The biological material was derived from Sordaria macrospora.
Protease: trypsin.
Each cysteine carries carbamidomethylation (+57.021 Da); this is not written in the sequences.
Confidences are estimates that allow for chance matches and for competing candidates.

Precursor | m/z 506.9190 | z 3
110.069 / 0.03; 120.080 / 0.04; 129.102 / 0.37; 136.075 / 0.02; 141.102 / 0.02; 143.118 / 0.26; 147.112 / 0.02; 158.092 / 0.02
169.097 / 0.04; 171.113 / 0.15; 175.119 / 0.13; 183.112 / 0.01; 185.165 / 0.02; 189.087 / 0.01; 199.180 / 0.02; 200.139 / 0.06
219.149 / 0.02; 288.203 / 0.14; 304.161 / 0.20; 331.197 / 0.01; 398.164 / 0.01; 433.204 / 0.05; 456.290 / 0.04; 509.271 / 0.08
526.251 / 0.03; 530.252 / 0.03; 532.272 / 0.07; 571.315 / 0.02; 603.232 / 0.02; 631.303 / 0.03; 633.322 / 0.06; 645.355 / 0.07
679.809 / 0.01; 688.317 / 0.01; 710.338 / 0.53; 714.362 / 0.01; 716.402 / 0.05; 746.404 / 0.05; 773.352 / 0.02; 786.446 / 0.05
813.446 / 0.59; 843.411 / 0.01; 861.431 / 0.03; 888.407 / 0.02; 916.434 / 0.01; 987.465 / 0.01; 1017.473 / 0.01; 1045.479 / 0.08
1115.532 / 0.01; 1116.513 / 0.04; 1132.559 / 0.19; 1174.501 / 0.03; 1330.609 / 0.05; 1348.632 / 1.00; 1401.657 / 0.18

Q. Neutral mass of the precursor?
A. With 1.00728 as the proton mass, (m/z − 1.00728) × 3 = 1517.735 Da.

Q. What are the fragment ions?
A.
* 175.119 = y1
* 304.161 = y2
* 433.204 = y3
* 532.272 = y4
* 633.322 = y5
* 746.404 = y6
* 861.431 = y7
* 509.271 = y8++
* 1132.559 = y9
* 631.303 = y10++
* 1348.632 = y11
* 710.338 = y12++
* 171.113 = b2
* 987.465 = b9
* 158.092 = y1-NH3
* 1115.532 = y9-NH3
* 1401.657 = y12-H2O
* 143.118 = a2

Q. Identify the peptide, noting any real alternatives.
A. VASEDRDLTVEER
Estimated probability: 99%
Other possibilities: nothing close

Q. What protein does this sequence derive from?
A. 14-3-3 domain-containing protein (SMACR_00625, A0A8S8ZRF9), residues 29 to 41.